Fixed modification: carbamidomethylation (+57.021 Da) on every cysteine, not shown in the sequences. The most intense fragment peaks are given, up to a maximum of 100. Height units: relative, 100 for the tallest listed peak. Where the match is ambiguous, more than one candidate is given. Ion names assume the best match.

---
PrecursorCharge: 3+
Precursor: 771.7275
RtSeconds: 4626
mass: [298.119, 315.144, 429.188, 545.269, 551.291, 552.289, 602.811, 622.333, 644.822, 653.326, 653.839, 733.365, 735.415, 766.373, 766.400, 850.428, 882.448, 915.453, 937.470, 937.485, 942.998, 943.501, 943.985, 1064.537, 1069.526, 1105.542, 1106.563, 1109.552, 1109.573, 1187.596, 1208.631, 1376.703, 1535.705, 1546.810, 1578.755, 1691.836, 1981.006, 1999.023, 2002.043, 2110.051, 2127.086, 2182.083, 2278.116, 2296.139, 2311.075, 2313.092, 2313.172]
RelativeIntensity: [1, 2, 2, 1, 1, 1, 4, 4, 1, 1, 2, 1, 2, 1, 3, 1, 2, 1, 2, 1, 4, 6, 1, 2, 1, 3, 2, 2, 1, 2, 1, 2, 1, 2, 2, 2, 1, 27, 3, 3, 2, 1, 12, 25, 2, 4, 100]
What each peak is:
551.291  y4
622.333  y5 +A
735.415  y6 +I
850.428  y7 +D
937.470  y8 +S
1109.552  y10 +TA
1208.631  y11 +V
942.998  y17++
1999.023  y18 +N
2127.086  y19 +Q
315.144  b2 +WQ
429.188  b3 +N
1105.542  b9
602.811  b10++ +V
653.326  b11++ +T
1376.703  b12 +A
1578.755  b14 +SD
1691.836  b15 +I
1981.006  y18-H2O
2110.051  y19-NH3
298.119  b2-NH3
1187.596  b10-NH3
644.822  b11-NH3++
2313.172  precursor
943.501  y17++ iso1
Candidates:
#1 WQNPEITHVVTASDIANYVR, 99%
Formula: C103H157N29O32
Monoisotopic mass: 2312.1549 Da
Precursor mass error: +2.5 ppm
Share of listed intensity explained: 72%
Bond coverage: 11 of 19
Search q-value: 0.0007
Protein: Phage protein (A0A6M4B7G0)
Residues: 94-113
Precursor neutral mass: 2312.161 Da
Order taken from the database: P4-V9, N17-R20

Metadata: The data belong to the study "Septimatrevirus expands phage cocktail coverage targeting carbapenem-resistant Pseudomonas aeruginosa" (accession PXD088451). The proteins underwent trypsin digestion. The instrument was timsTOF HT.